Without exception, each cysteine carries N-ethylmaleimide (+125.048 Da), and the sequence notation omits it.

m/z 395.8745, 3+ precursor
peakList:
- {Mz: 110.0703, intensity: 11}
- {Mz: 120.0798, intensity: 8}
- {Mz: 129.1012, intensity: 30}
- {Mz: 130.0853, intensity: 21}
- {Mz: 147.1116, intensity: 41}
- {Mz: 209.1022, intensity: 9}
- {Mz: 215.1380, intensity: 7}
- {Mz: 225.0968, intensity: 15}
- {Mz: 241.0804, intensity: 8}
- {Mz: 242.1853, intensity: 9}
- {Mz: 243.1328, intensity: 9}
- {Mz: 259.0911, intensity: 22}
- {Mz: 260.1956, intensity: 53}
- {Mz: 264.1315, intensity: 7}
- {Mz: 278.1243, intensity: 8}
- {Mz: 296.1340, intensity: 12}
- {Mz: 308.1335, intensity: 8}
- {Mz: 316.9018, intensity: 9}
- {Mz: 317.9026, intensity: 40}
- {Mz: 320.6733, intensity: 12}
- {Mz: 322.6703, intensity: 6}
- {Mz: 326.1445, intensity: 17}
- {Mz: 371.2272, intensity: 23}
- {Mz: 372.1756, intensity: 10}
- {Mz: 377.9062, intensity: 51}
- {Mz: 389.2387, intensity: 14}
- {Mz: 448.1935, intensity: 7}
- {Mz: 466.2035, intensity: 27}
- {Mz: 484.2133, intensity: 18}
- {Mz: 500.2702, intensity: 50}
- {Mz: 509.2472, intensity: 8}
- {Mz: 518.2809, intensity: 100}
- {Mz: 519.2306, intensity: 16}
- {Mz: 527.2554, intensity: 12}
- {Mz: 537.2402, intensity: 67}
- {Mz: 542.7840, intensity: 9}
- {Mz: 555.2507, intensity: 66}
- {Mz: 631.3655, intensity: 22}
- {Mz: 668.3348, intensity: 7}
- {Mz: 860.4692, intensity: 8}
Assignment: TSHASAIEELK
Estimated confidence: 99%
Mods: none
Monoisotopic mass: 1184.6037 Da
Precursor error: -1.7 ppm
Bond coverage: 8 of 10
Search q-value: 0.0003
Neutral mass: 1184.602 Da
Order not fixed by the main ion series: S2-H3, A4-S5
Annotation: 518.2809: y(4), 537.2402: b(6)-H2O, 555.2507: b(6), 260.1956: y(2), 500.2702: y(4)-H2O, 147.1116: y(1), 129.1012: y(1)-H2O, 466.2035: b(5)-H2O, 371.2272: y(3)-H2O, 259.0911: internal-EE, 631.3655: y(5), 130.0853: y(1)-NH3, 484.2133: b(5), 326.1445: b(3), 225.0968: internal-SH, 389.2387: y(3), 527.2554: a(6), 296.1340: internal-SHA, 110.0703: immonium H, 372.1756: internal-IEE, 242.1853: y(2)-H2O, 542.7840: y(10)++, 209.1022: internal-HA, 243.1328: internal-IE, 308.1335: b(3)-H2O, 278.1243: internal-SHA-H2O, 860.4692: y(8), 241.0804: internal-EE-H2O, 668.3348: b(7), 215.1380: internal-IE-CO

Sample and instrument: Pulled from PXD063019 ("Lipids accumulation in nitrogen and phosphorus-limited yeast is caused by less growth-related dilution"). Species in the dataset: Yarrowia lipolytica and Rhodotorula toruloides. Sample details: strain: IFO0880; material: cells; method: label-free data-dependent acquisition, Orbitrap Fusion Lumos. Peptides were produced with trypsin as the protease. Fragmented by HCD.